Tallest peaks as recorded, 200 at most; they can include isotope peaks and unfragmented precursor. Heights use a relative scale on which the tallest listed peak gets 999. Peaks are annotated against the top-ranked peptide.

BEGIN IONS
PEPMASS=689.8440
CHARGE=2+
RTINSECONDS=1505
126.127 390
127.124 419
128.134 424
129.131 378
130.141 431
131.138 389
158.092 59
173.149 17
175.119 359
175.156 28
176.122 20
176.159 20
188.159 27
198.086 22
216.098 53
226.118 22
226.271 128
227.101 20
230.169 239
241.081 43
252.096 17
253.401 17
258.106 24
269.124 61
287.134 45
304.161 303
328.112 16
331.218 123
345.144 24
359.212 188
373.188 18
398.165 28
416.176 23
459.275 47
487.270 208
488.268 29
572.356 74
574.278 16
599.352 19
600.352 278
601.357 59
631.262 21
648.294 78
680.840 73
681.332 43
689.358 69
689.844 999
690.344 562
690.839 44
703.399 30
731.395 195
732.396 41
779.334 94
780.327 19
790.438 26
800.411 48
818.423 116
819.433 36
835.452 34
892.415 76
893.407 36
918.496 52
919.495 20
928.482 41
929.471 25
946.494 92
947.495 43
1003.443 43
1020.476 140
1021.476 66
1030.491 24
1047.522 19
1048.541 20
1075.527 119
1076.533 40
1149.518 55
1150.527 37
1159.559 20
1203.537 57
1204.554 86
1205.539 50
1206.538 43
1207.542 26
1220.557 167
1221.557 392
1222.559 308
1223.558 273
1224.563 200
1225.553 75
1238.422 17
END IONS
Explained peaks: 175.119 y1 +R, 304.161 y2 +E, 648.294 y5 +SQE, 779.334 y6 +M, 892.415 y7 +L, 1020.476 y8 +Q, 359.212 b1 +[+229.1629]-E, 487.270 b2 +Q, 600.352 b3 +L, 731.395 b4 +M, 818.423 b5 +S, 1075.527 b7 +QE, 158.092 y1-NH3, 287.134 y2-NH3, 416.176 y3-NH3, 631.262 y5-NH3, 1003.443 y8-NH3, 800.411 b5-H2O, 928.482 b6-H2O, 331.218 a1, 459.275 a2, 572.356 a3, 703.399 a4, 680.840 p-H2O(2+), 681.332 p-NH3(2+), 689.844 p(2+), 198.086 internal SQ-H2O, 216.098 internal SQ, 258.106 internal QE, 373.188 internal QLM, 230.169 cleaved tag, 126.127 tag reporter, 127.124 tag reporter, 128.134 tag reporter, 129.131 tag reporter, 130.141 tag reporter, 131.138 tag reporter, 176.122 y1 M+1, 488.268 b2 M+1, 601.357 b3 M+1, 690.344 p(2+) M+1, 732.396 b4 M+1, 819.433 b5 M+1, 1021.476 y8 M+1, 1076.533 b7 M+1
Suggested sequence: [+229.1629]-EQLMSQEER (99%)
Mods: a TMT 6/10/11-plex tag on the N-terminus
Monoisotopic mass: 1377.6761 Da
Matched intensity: 73%
From protein: Guanine nucleotide-binding protein-like 1 (GNL1, P36915)
Location: 142-150
Measured neutral mass: 1377.673 Da

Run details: Organism: Homo sapiens. enzyme=trypsin. Fragmentation was carried out by HCD, with Orbitrap Fusion as the instrument.